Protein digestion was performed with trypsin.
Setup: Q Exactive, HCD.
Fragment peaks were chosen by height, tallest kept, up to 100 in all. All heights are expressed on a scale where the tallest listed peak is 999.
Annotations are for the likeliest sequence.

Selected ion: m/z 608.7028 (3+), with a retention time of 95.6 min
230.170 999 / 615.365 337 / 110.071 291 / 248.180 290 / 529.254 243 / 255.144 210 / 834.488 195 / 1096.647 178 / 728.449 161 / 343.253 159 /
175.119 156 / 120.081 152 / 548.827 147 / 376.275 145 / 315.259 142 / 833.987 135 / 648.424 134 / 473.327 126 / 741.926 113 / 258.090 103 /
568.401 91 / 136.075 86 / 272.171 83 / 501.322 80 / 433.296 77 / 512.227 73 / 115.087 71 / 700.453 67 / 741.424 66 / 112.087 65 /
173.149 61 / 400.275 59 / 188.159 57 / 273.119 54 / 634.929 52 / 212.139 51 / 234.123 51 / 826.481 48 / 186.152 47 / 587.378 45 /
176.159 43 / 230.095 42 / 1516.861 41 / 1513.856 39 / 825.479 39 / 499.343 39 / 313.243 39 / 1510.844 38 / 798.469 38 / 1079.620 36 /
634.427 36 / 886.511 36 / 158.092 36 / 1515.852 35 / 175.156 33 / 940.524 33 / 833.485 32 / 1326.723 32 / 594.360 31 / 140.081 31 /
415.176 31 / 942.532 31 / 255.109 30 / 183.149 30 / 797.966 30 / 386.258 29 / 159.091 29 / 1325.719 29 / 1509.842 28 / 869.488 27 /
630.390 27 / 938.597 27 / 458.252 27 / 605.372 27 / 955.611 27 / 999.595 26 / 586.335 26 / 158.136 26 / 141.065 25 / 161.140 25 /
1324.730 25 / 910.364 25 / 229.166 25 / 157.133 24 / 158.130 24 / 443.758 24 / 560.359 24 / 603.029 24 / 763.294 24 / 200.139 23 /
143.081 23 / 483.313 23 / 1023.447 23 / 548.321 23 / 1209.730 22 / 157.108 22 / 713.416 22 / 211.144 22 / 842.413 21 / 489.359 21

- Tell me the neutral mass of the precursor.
  1823.087 Da. Working: subtract the proton mass 1.00728 from the m/z, then multiply by 3.

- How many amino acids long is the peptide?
  12 residues in total.

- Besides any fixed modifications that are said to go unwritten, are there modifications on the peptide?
  Yes. The peptide carries the following: a TMT 6/10/11-plex tag on the N-terminus, a TMT 6/10/11-plex tag on K8 and carbamidomethylation on C10.

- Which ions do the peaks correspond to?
  y1 = 175.119, y2 = 272.171, y4 = 529.254, y5 = 886.511, y5^2+ = 443.758, y6 = 999.595, y7 = 1096.647, y7^2+ = 548.827, y8 = 1209.730, y8^2+ = 605.372, y11^2+ = 741.424, b1 = 343.253, b2 = 400.275, b3 = 501.322, b4 = 615.365, b5 = 728.449, b8^2+ = 648.424, y1-H2O = 157.108, y1-NH3 = 158.092, y2-NH3 = 255.144, y3-NH3 = 415.176, y4-NH3 = 512.227, y5-NH3 = 869.488, y7-NH3 = 1079.620, b3-H2O = 483.313, a1 = 315.259, a3 = 473.327, a5 = 700.453, parent-NH3^3+ = 603.029, int GTN-H2O = 255.109, int GTN = 273.119, int PLK[+229.1629] = 568.401, int PLK[+229.1629]PC[+57.0215] = 825.479, immonium R-NH3 = 112.087, cleaved tag = 230.170, y11^2+ 13C = 741.926

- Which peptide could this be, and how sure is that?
  [+229.1629]-IGTNLPLK[+229.1629]PC[+57.0215]PR
Probability correct: 99%